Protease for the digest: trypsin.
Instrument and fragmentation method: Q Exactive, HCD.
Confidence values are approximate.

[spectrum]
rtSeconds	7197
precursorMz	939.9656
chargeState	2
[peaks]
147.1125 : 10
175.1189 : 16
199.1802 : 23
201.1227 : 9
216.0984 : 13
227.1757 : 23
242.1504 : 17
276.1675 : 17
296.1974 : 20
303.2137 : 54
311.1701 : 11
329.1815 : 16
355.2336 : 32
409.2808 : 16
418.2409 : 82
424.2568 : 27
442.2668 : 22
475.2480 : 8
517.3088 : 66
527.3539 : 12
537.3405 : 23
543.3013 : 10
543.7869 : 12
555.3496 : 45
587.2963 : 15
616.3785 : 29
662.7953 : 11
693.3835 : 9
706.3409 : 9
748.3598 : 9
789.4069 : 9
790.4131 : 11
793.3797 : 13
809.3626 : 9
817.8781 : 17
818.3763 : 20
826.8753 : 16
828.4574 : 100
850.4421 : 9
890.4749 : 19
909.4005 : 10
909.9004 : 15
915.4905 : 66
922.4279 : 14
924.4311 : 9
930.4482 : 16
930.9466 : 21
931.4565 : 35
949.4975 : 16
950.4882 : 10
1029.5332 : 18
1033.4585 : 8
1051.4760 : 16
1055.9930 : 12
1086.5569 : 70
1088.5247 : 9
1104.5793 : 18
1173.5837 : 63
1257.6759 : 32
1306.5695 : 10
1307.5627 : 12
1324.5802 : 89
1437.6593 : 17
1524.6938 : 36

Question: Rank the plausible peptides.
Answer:
1. LLQSLC[+47.9847]SGNSPDVVDRK 90%

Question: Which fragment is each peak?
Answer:
y7 828.4574
y12 1324.5802
y3 418.2409
y10 1086.5569
y8 915.4905
y4 517.3088
y11 1173.5837
y2 303.2137
b5 555.3496
y14 1524.6938
precursor-NH3(2+) 931.4565
b3 355.2336
y5 616.3785
b4-H2O 424.2568
b2 227.1757
a2 199.1802
b5-H2O 537.3405
b4 442.2668
y15-H2O(2+) isotope 818.3763
y9 1029.5332
y15-H2O(2+) 817.8781
y13 1437.6593
int LQ 242.1504
b10 1051.4760
y15(2+) 826.8753
int LQS 329.1815
y11(2+) 587.2963
b7 793.3797
int QS 216.0984
a5 527.3539
y12-NH3 1307.5627
int LQS-H2O 311.1701
y12(2+) 662.7953
y12-H2O 1306.5695
y1 147.1125
int SL 201.1227
b6 706.3409
b10-H2O 1033.4585